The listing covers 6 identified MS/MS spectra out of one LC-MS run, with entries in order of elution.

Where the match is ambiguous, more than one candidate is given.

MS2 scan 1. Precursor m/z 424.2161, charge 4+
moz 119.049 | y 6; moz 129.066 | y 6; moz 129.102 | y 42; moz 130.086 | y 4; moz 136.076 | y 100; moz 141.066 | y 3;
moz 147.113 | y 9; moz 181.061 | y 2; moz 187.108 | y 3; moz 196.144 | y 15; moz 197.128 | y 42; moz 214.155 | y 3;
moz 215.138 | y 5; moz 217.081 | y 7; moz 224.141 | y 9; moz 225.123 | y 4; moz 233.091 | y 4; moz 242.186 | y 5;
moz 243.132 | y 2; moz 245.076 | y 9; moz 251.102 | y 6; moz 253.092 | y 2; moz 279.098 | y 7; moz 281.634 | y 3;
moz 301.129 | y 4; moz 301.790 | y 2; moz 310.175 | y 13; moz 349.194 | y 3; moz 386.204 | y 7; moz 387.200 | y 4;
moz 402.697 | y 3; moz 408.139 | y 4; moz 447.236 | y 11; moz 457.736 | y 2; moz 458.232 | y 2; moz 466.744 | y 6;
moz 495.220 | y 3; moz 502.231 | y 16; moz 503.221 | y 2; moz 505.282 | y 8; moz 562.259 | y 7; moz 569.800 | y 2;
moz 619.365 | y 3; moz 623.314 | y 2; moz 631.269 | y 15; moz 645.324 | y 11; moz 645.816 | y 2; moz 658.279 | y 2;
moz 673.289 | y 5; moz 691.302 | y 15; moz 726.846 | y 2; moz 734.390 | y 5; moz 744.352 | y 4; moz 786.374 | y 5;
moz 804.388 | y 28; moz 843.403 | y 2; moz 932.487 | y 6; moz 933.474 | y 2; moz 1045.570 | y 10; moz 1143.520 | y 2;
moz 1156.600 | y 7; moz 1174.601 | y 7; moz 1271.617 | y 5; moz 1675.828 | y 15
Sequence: QLYDELKLEDHYK [almost certain]
Intensity explained: 75% | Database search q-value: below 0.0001 | Neutral mass: 1692.835 Da
Ions assigned:
  147.113 y_1
  310.175 y_2
  447.236 y_3
  562.259 y_4
  281.634 y_4^2
  691.302 y_5
  804.388 y_6
  402.697 y_6^2
  932.487 y_7
  466.744 y_7^2
  1045.570 y_8
  349.194 y_8^3
  1174.601 y_9
  645.324 y_10^2
  726.846 y_11^2
  129.102 y_1-18
  130.086 y_1-17
  673.289 y_5-18
  786.374 y_6-18
  457.736 y_7-18^2
  458.232 y_7-17^2
  1156.600 y_9-18
  1271.617 y_10-18
  224.141 b_2-18
  225.123 b_2-17
  387.200 b_3-18
  502.231 b_4-18
  631.269 b_5-18
  744.352 b_6-18
  214.155 a_2
  215.138 EL-28 internal
  217.081 DE-28 internal
  242.186 LK internal
  243.132 EL internal
  245.076 DE internal
  251.102 YD-28 internal
  253.092 DH internal
  279.098 YD internal
  301.129 HY internal
  408.139 YDE internal
  495.220 LEDH internal
  136.076 imm. Y

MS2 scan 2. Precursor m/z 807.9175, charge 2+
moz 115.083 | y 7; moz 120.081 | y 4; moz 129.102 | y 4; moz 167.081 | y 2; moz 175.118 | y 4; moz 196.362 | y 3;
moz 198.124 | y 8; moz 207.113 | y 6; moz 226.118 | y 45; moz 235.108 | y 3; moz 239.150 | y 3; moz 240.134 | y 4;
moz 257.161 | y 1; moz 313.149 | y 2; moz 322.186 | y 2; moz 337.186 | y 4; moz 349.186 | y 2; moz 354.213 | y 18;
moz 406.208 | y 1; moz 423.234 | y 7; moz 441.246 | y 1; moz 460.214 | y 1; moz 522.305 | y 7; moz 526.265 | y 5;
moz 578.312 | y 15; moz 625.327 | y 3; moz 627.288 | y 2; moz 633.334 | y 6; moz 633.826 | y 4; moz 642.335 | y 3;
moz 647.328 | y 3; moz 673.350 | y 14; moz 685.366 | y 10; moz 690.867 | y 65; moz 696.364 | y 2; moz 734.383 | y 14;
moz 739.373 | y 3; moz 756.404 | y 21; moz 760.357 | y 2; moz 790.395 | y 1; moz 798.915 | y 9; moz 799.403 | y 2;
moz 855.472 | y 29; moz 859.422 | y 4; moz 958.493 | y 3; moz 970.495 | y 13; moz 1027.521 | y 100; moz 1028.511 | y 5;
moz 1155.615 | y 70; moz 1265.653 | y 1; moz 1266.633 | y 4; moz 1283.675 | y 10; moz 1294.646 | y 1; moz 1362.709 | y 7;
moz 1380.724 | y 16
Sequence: FSPQKGDVAYVTFR [almost certain]
Intensity explained: 90% | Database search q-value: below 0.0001 | Neutral mass: 1613.820 Da
Ions assigned:
  175.118 y_1
  322.186 y_2
  423.234 y_3
  522.305 y_4
  685.366 y_5
  756.404 y_6
  855.472 y_7
  970.495 y_8
  1027.521 y_9
  1155.615 y_10
  578.312 y_10^2
  1283.675 y_11
  642.335 y_11^2
  1380.724 y_12
  690.867 y_12^2
  734.383 y_13^2
  235.108 b_2
  460.214 b_4
  760.357 b_7
  859.422 b_8
  647.328 b_12^2
  406.208 y_3-17
  739.373 y_6-17
  1265.653 y_11-18
  633.334 y_11-18^2
  633.826 y_11-17^2
  1362.709 y_12-18
  207.113 a_2
  798.915 precursor-18^2
  799.403 precursor-17^2
  198.124 PQ-28 internal
  226.118 PQ internal
  257.161 QK internal
  313.149 SPQ internal
  354.213 PQK internal
  441.246 SPQK internal
  526.265 PQKGD internal
  625.327 PQKGDV internal
  120.081 imm. F

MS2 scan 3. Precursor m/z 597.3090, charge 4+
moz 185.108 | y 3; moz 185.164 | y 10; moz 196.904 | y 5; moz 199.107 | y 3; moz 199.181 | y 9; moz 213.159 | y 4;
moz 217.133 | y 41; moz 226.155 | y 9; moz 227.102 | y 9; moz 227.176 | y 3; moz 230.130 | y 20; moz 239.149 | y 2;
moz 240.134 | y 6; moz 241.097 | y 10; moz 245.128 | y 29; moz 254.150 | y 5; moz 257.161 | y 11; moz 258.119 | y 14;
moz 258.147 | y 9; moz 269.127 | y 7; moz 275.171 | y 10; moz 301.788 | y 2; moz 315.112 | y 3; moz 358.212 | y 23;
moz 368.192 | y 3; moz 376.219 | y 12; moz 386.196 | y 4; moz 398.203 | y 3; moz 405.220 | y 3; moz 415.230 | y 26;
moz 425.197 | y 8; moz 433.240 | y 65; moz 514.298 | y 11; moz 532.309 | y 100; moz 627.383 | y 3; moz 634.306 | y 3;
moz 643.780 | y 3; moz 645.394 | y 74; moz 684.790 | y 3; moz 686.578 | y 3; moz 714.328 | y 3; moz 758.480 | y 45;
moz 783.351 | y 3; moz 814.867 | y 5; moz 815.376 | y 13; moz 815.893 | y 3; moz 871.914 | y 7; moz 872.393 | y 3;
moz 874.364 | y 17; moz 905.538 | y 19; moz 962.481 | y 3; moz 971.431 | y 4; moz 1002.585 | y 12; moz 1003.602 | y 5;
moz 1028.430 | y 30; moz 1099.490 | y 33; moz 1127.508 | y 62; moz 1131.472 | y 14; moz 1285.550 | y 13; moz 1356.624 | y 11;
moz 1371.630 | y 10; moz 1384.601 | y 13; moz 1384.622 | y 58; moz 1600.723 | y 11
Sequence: WAPEVNHHC(cam)PGVPFLIVGTQK [almost certain]
Intensity explained: 70% | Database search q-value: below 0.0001 | Neutral mass: 2385.207 Da
Ions assigned:
  275.171 y_2
  376.219 y_3
  433.240 y_4
  532.309 y_5
  645.394 y_6
  758.480 y_7
  905.538 y_8
  1002.585 y_9
  258.119 b_2
  971.431 b_8
  1131.472 b_9
  1285.550 b_11
  1384.622 b_12
  814.867 b_14^2
  257.161 y_2-18
  258.147 y_2-17
  358.212 y_3-18
  415.230 y_4-18
  514.298 y_5-18
  627.383 y_6-18
  230.130 a_2
  1356.624 a_12
  185.164 IV-28 internal
  199.107 PE-28 internal
  199.181 LI-28 internal
  213.159 IV internal
  217.133 PF-28 internal
  227.102 PE internal
  227.176 LI internal
  245.128 PF internal
  254.150 PGV internal
  315.112 C(cam)PG internal
  714.328 PEVNHH internal

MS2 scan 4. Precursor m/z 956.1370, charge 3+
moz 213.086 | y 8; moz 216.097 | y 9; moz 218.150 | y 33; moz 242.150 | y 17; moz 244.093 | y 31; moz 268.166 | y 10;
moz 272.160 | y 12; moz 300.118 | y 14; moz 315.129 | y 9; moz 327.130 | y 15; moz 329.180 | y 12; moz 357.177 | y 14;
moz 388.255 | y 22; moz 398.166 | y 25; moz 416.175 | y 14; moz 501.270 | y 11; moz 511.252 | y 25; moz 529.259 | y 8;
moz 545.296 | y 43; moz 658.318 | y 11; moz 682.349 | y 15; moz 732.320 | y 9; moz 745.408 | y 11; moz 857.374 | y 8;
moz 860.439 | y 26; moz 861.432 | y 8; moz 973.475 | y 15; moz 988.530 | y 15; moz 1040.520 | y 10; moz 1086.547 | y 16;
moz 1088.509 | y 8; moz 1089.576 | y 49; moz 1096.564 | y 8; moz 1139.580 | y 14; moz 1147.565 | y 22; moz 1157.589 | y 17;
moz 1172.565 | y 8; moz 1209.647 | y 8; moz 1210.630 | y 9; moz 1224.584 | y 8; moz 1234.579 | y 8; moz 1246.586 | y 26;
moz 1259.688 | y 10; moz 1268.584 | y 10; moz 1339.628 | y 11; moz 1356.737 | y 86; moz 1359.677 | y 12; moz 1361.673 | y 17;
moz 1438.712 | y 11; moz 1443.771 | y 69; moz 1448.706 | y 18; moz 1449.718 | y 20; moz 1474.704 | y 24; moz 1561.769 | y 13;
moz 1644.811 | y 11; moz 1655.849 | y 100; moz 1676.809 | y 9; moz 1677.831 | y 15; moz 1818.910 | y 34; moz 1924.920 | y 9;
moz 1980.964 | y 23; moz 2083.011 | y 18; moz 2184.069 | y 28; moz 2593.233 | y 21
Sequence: SALQSSPTDFGVDISGFALYQHPATEK [highly likely]
Intensity explained: 18% | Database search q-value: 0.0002 | Neutral mass: 2865.389 Da
Ions assigned:
  545.296 y_5
  682.349 y_6
  973.475 y_8
  1086.547 y_9
  1157.589 y_10
  1361.673 y_12
  1448.706 y_13
  1561.769 y_14
  1676.809 y_15
  272.160 b_3
  1139.580 y_10-18
  1172.565 b_12-18
  1449.718 y_13 13C

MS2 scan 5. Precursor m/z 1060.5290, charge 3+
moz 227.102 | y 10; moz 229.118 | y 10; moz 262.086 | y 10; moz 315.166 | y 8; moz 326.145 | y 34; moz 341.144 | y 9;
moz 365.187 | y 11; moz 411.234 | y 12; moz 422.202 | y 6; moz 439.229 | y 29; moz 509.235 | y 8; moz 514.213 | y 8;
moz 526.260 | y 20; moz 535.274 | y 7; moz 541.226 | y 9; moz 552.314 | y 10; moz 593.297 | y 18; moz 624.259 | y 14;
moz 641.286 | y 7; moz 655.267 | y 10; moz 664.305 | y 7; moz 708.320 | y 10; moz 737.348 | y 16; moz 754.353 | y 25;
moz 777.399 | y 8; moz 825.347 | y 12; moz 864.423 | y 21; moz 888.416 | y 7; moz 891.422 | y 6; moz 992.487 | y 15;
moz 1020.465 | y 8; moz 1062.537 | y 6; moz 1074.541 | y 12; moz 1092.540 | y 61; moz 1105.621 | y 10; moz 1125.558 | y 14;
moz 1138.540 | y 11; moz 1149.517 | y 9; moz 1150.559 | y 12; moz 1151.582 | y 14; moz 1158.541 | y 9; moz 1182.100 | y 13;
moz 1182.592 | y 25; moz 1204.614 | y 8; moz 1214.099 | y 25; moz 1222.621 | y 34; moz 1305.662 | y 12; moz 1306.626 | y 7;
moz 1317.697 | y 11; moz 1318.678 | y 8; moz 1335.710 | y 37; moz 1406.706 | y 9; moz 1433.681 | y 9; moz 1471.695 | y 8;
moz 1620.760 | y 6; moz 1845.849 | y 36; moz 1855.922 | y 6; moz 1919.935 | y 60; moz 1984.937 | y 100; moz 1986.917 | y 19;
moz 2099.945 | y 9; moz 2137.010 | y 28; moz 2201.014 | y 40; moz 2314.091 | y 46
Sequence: DISPNNIIITDPETADGFKGM(ox)LIDLDM(ox)AK [highly likely]
Intensity explained: 18% | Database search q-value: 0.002 | Neutral mass: 3178.565 Da
Ions assigned:
  365.187 y_3
  593.297 y_5
  708.320 y_6
  1138.540 y_10
  992.487 y_18^2
  229.118 b_2
  641.286 b_6
  1074.541 y_10-64
  1919.935 y_18-64
  1204.614 y_22-18^2
  509.235 b_5-18
  624.259 b_6-17
  737.348 b_7-17

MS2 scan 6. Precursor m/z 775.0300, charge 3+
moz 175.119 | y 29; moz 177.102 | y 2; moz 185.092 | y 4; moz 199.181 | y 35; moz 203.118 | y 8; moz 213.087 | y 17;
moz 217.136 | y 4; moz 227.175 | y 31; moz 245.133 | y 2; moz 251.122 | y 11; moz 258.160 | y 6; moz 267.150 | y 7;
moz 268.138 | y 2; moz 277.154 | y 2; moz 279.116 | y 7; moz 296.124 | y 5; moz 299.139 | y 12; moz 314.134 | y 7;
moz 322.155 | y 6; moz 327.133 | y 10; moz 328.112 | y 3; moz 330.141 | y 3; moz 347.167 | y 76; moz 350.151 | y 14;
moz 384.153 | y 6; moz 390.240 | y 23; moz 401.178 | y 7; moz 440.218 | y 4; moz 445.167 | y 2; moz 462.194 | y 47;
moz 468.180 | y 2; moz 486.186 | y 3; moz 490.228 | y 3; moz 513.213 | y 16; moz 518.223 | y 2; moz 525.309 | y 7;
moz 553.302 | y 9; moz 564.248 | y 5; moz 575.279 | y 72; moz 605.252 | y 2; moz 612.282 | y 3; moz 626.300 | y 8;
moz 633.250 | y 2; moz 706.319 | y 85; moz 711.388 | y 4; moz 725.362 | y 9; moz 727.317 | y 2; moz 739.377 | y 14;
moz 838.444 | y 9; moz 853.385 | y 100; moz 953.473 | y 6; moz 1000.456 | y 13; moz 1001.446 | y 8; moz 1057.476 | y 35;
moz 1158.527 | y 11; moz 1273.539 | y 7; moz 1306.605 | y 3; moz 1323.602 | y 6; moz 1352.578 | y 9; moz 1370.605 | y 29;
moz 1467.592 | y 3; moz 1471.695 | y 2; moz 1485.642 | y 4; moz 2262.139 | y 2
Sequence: LIYYWVDPDTGFFMLDGDR [almost certain]
Intensity explained: 88% | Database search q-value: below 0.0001 | Neutral mass: 2322.068 Da
Ions assigned:
  175.119 y_1
  347.167 y_3
  462.194 y_4
  575.279 y_5
  706.319 y_6
  853.385 y_7
  1000.456 y_8
  1057.476 y_9
  1158.527 y_10
  1370.605 y_12
  1485.642 y_13
  227.175 b_2
  390.240 b_3
  553.302 b_4
  739.377 b_5
  838.444 b_6
  953.473 b_7
  330.141 y_3-17
  445.167 y_4-17
  199.181 a_2
  525.309 a_4
  711.388 a_5
  185.092 DP-28 internal
  213.087 DP internal
  217.136 ML-28 internal
  245.133 ML internal
  251.122 FM-28 internal
  277.154 IY internal
  279.116 FM internal
  296.124 PDT-18 internal
  299.139 YY-28 internal
  314.134 PDT internal
  322.155 YW-28 internal
  327.133 YY internal
  328.112 DPD internal
  350.151 YW internal
  440.218 IYY internal
  513.213 YYW internal
  518.223 PDTGF internal
  564.248 YWVD internal
  612.282 YYWV internal
  626.300 IYYW internal

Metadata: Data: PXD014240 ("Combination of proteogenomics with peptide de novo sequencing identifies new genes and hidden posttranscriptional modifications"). The sample is from Sordaria macrospora. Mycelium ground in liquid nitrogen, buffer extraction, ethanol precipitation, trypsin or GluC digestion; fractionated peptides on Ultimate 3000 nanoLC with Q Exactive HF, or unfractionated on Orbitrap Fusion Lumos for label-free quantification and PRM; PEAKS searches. The sample: strain: R19027 (wild type); genotype: wild type; genome: PRJNA391581; material: mycelium; time: 7 days; medium: BMM liquid medium; method: trypsin digestion, pH 8. Cleavage enzyme: trypsin.